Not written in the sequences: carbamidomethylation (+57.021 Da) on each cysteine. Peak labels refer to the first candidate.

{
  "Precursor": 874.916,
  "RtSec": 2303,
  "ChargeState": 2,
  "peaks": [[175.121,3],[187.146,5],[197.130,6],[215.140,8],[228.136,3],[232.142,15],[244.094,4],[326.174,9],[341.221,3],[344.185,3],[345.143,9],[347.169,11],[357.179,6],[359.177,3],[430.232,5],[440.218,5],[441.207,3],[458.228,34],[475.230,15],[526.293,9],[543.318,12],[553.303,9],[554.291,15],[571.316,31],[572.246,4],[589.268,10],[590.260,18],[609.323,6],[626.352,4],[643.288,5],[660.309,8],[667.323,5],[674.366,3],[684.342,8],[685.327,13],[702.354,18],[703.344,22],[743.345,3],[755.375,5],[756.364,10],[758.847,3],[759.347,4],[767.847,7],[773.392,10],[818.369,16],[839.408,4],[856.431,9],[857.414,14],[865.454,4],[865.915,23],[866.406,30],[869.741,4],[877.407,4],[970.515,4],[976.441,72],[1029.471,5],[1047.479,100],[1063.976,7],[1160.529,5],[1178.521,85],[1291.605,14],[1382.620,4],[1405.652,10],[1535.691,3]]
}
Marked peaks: 175.121 is y1 +R, 232.142 is y2 +G, 347.169 is y3 +D, 475.230 is y4 +Q, 590.260 is y5 +D, 703.344 is y6 +L, 818.369 is y7 +D, 976.441 is y9 +TG, 1047.479 is y10 +A, 1178.521 is y11 +M, 1291.605 is y12 +L, 1405.652 is y13 +N, 767.847 is y14²⁺ +E, 215.140 is b2 +IT, 344.185 is b3 +E, 458.228 is b4 +N, 571.316 is b5 +L, 702.354 is b6 +M, 773.392 is b7 +A, 572.246 is y5-H2O, 758.847 is y14-H2O²⁺, 197.130 is b2-H2O, 326.174 is b3-H2O, 440.218 is b4-H2O, 553.303 is b5-H2O, 554.291 is b5-NH3, 684.342 is b6-H2O, 685.327 is b6-NH3, 755.375 is b7-H2O, 756.364 is b7-NH3, 856.431 is b8-H2O, 857.414 is b8-NH3, 1029.471 is b10-NH3, 187.146 is a2, 430.232 is a4, 543.318 is a5, 865.915 is precursor-H2O²⁺, 866.406 is precursor-NH3²⁺, 228.136 is internal NL, 244.094 is internal EN, 345.143 is internal TEN, 357.179 is internal ENL, 359.177 is internal NLM, 759.347 is y14-H2O²⁺ iso1
Assignment: ITENLMATGDLDQDGR
Chance of being right: 99%
Theoretical neutral mass: 1747.8047 Da; Matched intensity: 88%; Protein: Plastin-2 (LCP1, P13796); Residues: 53-68; Measured neutral mass: 1747.817 Da; Residues whose order the peaks leave open: I1-T2, T8-G9

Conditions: Sample: Homo sapiens. These are HCD spectra.